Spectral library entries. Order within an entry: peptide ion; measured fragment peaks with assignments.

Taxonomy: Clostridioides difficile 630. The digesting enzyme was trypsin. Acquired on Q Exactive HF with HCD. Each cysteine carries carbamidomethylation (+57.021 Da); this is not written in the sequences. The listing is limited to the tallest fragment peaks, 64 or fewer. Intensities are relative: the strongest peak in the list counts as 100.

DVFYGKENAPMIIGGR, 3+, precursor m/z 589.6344
101.071	2	?
112.088	2	imm R-NH3
120.072	3	?
120.081	51	imm F
127.087	8	?
128.949	2	?
129.103	26	?
136.076	16	imm Y
142.086	10	?
153.102	12	?
158.092	3	y1-NH3
169.098	3	int. AP
173.129	11	?
175.120	6	y1
186.125	17	int. GK
187.108	100	a2
199.182	3	?
201.105	9	int. PM-CO
215.102	29	b2
229.102	14	int. PM
233.164	2	?
272.135	8	y3-NH3
283.143	16	int. FY-CO
289.163	30	y3
305.992	3	?
311.140	3	int. FY
315.166	3	int. GKE
317.149	3	?
342.184	8	int. PMI
362.169	12	b3
363.179	3	?
372.215	11	y7²⁺
385.221	4	y4-NH3
398.208	2	?
402.246	44	y4
429.216	2	?
478.236	2	?
480.287	2	?
483.221	3	?
500.246	8	?
515.330	40	y5
559.311	2	?
560.311	3	?
621.831	2	y12²⁺
646.271	2	?
646.375	28	y6
663.312	9	?
675.781	2	?
703.360	2	y13²⁺
739.335	3	?
743.424	66	y7
777.395	3	?
810.379	12	?
814.462	10	y8
815.455	2	?
928.503	20	y9
953.432	4	b8
994.533	2	?
1024.467	11	b9
1040.520	2	y10-NH3
1057.551	22	y10
1143.306	2	?
1242.658	3	y12
1252.580	2	b11
Assignment confidence: 0.99